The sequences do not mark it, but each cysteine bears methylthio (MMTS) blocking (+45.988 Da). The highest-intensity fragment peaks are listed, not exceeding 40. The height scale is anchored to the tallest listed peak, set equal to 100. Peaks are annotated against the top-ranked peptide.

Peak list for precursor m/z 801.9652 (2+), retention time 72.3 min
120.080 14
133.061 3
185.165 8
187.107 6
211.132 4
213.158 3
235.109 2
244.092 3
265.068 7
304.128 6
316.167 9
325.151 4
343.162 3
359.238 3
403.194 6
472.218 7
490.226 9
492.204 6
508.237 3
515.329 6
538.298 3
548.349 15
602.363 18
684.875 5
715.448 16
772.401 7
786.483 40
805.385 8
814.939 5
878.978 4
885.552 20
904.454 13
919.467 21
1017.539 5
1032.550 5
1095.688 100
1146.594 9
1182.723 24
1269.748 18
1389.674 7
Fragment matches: y3 (359.24) | y5 (515.33) | y6 (602.36) | y7 (715.45) | y8 (786.48) | y9 (885.55) | y11 (1095.69) | y11++ (548.35) | y12 (1182.72) | y13 (1269.75) | b2 (187.11) | b5 (508.24) | b3-H2O (316.17) | b4-H2O (403.19) | b5-H2O (490.23) | int(LV-CO) (185.17) | int(LV) (213.16) | int(SF) (235.11) | imm F (120.08)
Proposed peptide: VSFSSPLVAISGVALR (prob. 0.99)
Molecular formula: C73H123N19O21 | Theoretical neutral mass: 1601.9141 Da | Precursor mass error: +1.1 ppm | Bond coverage: 10 of 15 | From protein: Pappalysin-1 (PAPPA, Q13219) | Protein positions: 1164-1179 | Organism: Homo sapiens | Observed mass: 1601.916 Da | Order not fixed by the main ion series: V1-S2, P6-L7, G12-V13, A14-R16

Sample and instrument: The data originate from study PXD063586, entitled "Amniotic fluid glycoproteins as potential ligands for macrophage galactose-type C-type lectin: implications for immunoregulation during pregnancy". Sampled organism(s): Homo sapiens. Cleavage enzyme: trypsin. The experiment used Orbitrap Exploris 480 as its mass spectrometer.